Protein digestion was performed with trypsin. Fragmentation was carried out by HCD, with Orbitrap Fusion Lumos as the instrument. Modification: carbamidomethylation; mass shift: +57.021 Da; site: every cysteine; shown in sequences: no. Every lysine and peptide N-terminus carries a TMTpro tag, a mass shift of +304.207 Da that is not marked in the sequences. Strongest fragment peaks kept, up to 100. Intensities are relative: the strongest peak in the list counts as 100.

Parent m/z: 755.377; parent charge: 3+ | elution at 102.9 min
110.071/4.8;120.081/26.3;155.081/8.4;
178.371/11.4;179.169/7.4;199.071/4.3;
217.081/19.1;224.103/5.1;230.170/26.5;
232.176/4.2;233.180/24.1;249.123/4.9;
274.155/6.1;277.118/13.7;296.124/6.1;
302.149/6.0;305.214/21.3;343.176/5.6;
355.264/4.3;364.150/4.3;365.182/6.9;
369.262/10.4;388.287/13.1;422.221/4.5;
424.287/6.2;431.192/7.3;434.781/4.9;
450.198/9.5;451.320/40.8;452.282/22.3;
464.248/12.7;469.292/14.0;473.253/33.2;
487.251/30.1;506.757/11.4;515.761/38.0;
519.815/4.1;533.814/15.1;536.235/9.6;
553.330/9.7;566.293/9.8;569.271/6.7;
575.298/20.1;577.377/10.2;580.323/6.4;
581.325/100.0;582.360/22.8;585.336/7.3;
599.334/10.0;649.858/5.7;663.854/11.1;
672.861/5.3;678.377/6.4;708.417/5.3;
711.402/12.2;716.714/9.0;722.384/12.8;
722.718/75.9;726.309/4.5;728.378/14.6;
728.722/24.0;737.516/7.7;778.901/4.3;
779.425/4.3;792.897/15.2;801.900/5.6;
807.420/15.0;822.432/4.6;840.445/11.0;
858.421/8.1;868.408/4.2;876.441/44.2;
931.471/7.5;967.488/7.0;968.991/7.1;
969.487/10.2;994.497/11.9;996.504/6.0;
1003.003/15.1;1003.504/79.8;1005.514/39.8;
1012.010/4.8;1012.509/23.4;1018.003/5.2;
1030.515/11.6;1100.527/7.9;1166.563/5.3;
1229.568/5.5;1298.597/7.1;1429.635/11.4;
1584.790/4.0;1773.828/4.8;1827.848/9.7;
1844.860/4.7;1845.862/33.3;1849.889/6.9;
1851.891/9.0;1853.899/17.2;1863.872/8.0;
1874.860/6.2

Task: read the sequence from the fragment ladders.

A precursor at m/z 755.377 with charge 3+ means a neutral mass of 2263.109 Da.

The y series goes from the C-terminus, and its starting value is water plus a proton (19.018):
y1 451.320: +432.302 = K(+304.21)
y2 582.360: +131.040 = M
y3 711.402: +129.042 = E
y4 840.445: +129.043 = E
y5 969.487: +129.042 = E
y6 1100.527: +131.040 = M
y7 1229.568: +129.041 = E
What is left from the last y ion to MH+: 1034.55 = a gap of unknown composition

Combined: [1034.55]EMEEEMK. These steps give only the mass of each gap.

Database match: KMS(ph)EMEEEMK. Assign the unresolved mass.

1034.55 = (tmtpro)-K(tmtpro)MS(ph) (calculated 1034.548)
Peptide mass: 2263.112 Da (calculated).

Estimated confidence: 0.99
Peak assignments:
305.214: cleaved tag
369.262: b1^2
434.781: b2^2
451.320: y1
469.292: b3-H3PO4^2
533.814: b4-H3PO4^2
582.360: y2
599.334: b5-H3PO4^2
663.854: b6-H3PO4^2
711.402: y3
722.718: precursor-H3PO4^3
728.378: b7-H3PO4^2
737.516: b1
792.897: b8-H3PO4^2
822.432: y4-H2O
840.445: y4
858.421: b9-H3PO4^2
969.487: y5
1100.527: y6
1229.568: y7
1298.597: y8-H3PO4
1429.635: y9-H3PO4
1584.790: b8-H3PO4